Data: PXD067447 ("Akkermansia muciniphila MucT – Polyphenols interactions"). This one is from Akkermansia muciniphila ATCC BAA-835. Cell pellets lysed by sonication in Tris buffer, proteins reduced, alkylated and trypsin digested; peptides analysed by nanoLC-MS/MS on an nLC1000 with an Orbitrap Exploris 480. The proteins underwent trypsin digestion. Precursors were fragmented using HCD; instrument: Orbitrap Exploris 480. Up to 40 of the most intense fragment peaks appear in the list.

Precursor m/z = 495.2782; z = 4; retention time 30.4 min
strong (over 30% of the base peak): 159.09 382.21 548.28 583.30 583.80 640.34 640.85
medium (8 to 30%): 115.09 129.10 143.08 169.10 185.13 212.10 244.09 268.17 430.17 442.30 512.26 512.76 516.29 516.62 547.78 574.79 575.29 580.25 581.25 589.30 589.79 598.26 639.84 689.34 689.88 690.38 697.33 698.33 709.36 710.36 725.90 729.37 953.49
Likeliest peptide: KTLVLEVQQHIGDGWVR (0.60)
Precursor neutral mass: 1977.084 Da
Explained peaks:
imm. W: 159.09
b4: 442.30
y10-H2O^2: 589.30
y10-NH3^2: 589.79
y6: 689.34
Likely co-fragmented peptide: QDWPAVIAAADKYRENK (4+, m/z 494.51): b2 244.09, b3 430.17, b5 598.26, b6 697.33, y5 709.36